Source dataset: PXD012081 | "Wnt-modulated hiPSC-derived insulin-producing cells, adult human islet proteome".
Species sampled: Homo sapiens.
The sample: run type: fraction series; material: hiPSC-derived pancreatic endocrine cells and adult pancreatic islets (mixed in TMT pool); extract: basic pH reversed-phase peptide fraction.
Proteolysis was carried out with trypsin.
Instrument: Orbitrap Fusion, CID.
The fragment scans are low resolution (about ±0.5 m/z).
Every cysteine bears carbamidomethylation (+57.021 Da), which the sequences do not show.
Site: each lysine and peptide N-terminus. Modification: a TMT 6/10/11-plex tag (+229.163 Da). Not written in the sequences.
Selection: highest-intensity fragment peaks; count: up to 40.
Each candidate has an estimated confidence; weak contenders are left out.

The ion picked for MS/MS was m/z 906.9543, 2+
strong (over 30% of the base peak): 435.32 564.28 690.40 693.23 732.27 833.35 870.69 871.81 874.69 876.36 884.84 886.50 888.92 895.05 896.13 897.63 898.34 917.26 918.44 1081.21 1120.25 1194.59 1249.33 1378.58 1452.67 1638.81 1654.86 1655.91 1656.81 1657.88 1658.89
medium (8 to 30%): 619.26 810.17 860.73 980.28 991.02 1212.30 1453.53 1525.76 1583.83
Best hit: MGSNLTASEEEFLR (confident, 99%)
Formula: C74[13C]4H126N19[15N]O27S
Monoisotopic mass: 1811.8927 Da
Error: +0.8 ppm
Cleavages seen: 9 of 13
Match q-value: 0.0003
Assigned peaks:
435.32  y3
564.28  y4
693.23  y5
980.28  y8
1081.21  y9
1194.59  y10
1452.67  y13
619.26  b4
732.27  b5
833.35  b6
1120.25  b9
1249.33  b10
1378.58  b11
1525.76  b12
1638.81  b13
897.63  precursor-H2O²⁺
1453.53  y13 iso1